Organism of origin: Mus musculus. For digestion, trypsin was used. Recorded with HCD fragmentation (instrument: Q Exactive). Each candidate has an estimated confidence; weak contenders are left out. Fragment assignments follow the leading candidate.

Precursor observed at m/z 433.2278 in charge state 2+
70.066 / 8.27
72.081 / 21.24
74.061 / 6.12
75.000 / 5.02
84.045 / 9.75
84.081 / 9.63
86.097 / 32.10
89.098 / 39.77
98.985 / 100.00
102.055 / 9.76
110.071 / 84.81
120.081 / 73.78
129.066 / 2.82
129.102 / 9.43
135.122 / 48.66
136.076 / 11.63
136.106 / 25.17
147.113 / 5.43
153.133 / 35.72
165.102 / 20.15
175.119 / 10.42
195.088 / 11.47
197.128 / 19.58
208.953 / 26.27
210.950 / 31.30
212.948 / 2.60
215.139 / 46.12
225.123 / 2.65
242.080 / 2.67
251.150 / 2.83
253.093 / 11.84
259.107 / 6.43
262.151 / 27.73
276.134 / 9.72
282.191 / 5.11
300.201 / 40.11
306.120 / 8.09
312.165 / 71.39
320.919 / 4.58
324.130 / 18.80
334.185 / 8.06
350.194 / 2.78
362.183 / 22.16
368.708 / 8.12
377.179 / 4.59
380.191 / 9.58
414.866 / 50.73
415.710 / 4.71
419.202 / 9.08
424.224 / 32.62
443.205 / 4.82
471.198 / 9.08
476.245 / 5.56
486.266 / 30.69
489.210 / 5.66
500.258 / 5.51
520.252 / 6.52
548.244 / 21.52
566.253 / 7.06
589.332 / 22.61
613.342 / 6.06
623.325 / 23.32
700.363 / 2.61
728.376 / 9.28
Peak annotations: 153.133 is y1; 300.201 is y2; 486.266 is y4; 623.325 is y5; 312.165 is y5++; 368.708 is y6++; 380.191 is b3; 566.253 is b5; 135.122 is y1-H2O; 136.106 is y1-NH3; 282.191 is y2-H2O; 225.123 is b2-H2O; 362.183 is b3-H2O; 419.202 is b4-H2O; 548.244 is b5-H2O; 102.055 is a1; 215.139 is a2; 424.224 is prec-H2O++; 195.088 is int HG; 251.150 is int LH; 306.120 is int HGE-H2O; 324.130 is int HGE; 471.198 is int HGEF; 84.045 is immonium E-H2O; 86.097 is immonium L/I; 110.071 is immonium H; 120.081 is immonium F
Possible sequences:
1) ELHGEFK[+6.0201], probability 99%
PTMs: a heavy SILAC label on K7
Monoisotopic mass: 864.4437 Da
Mass error: -3.1 ppm
Matched intensity: 57%
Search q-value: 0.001
Neutral mass: 864.441 Da